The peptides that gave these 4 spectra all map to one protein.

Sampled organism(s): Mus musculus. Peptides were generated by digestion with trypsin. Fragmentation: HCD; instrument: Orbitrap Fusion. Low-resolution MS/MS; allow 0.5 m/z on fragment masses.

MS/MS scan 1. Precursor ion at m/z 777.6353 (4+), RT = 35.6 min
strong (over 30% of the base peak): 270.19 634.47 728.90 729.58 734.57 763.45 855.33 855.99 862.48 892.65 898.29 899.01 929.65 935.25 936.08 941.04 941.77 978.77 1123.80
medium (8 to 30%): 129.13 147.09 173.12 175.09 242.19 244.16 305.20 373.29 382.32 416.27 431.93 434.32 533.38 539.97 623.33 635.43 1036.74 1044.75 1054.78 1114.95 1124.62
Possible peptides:
#1 SSLQENLDLKDKQASEENTDVETVMRK: near certain
Fragment assignments: y1-H2O = 129.13; y1 = 147.09; b2 = 175.09; b3-H2O = 270.19; y6²⁺ = 382.32; b4 = 416.27; y7²⁺ = 431.93; y3 = 434.32; y4 = 533.38; y9²⁺ = 539.97; y5 = 634.47; y5 13C = 635.43; y6 = 763.45; y22³⁺ = 855.33; y7 = 862.48; y23³⁺ = 898.29; y24³⁺ = 941.04; y25³⁺ = 978.77; y18²⁺ = 1054.78; b20-H2O²⁺ or b20-NH3²⁺ = 1114.95; b20²⁺ = 1123.80

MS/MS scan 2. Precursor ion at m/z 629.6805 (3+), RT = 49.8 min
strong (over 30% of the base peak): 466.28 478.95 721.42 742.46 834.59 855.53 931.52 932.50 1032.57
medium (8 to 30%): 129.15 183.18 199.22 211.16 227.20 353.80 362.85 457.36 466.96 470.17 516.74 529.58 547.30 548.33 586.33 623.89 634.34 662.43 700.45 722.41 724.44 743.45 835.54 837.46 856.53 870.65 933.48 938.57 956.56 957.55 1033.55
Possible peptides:
#1 KGLASPTSITPISSPLCSK: near certain
Fragment assignments: y1-H2O = 129.15; b5 or y9-H2O²⁺ = 457.36; y9²⁺ = 466.28; b10²⁺ = 478.95; y10²⁺ = 516.74; y5 = 547.30; y5 13C = 548.33; precursor-H2O³⁺ = 623.89; y6 = 634.34; y7 = 721.42; y7 13C = 722.41; b8-H2O = 724.44; b8 = 742.46; b8 13C = 743.45; y8 = 834.59; y8 13C = 835.54; b9 = 855.53; b9 13C = 856.53; y9 = 931.52; y9 13C = 932.50; b10-H2O = 938.57; b10 = 956.56; b10 13C = 957.55; y10 = 1032.57; y10 13C = 1033.55

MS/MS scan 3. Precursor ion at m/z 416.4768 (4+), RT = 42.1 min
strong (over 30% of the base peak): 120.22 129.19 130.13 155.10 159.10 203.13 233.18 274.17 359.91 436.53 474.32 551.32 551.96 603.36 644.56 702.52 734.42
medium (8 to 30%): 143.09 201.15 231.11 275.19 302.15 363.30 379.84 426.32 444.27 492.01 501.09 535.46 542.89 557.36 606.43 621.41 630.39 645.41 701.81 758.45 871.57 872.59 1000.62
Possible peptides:
#1 FLDWTELKRPTEK: near certain
Fragment assignments: F immonium = 120.22; y1-H2O = 129.19; W immonium = 159.10; a2 = 233.18; y6²⁺ = 379.84; y7²⁺ = 436.53; b7-H2O²⁺ = 444.27; y4 = 474.32; y8-H2O²⁺ = 492.01; y8²⁺ = 501.09; y9²⁺ = 551.32; y5 = 630.39; y10²⁺ = 644.56; y11²⁺ = 701.81; y6 or y12²⁺ = 758.45; y7 = 871.57; y7 13C = 872.59; y8 = 1000.62

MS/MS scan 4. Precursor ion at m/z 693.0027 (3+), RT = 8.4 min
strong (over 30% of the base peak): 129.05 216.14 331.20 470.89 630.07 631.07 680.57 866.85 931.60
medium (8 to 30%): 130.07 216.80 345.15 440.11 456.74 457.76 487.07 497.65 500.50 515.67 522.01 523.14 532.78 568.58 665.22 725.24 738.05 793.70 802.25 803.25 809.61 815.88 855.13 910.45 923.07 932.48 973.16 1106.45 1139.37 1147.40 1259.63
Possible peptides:
#1 SKEEEDTPGSSLEKQTPSK: near certain
Fragment assignments: y1-H2O = 129.05; b2 = 216.14; y4²⁺ = 216.80; y3 = 331.20; b3 = 345.15; b9²⁺ = 487.07; y9-H2O²⁺ = 500.50; b10-H2O²⁺ = 522.01; y12²⁺ = 630.07; y13²⁺ = 680.57; y14²⁺ = 738.05; b7-NH3 or y15²⁺ = 802.25; y16²⁺ = 866.85; y17²⁺ = 931.60; b11 = 1147.40

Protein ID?
Supervillin (Svil, Q8K4L3).